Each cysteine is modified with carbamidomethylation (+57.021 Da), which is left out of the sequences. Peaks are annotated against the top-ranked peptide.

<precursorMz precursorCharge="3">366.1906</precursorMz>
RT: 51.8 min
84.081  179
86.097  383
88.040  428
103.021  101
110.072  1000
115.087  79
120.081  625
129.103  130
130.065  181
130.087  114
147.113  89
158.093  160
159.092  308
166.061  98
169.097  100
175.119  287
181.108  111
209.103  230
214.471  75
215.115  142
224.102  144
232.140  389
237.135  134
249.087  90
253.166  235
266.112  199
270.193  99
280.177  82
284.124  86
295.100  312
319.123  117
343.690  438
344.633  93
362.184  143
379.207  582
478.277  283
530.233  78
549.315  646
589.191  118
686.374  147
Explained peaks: imm. H = 110.072; y5 = 549.315; imm. F = 120.081; y3 = 379.207; y6^2+ = 343.690; a1 = 88.040; y2 = 232.140; y1 = 175.119; y4 = 478.277; int. HA = 209.103; b5-NH3^2+ = 266.112; y1-NH3 = 158.093; y6 = 686.374; y3-NH3 = 362.184; y2-NH3 = 215.115; int. VH = 237.135; int. HA-CO = 181.108; a3 = 284.124; b5-H2O = 530.233
Rank 1: DN(-17.03)VVHAVFGR
ID confidence: 70%
Observed mass: 1095.550 Da

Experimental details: The sample derives from Dreissena polymorpha. Enzyme: trypsin. Mass spectrometer: Q Exactive HF.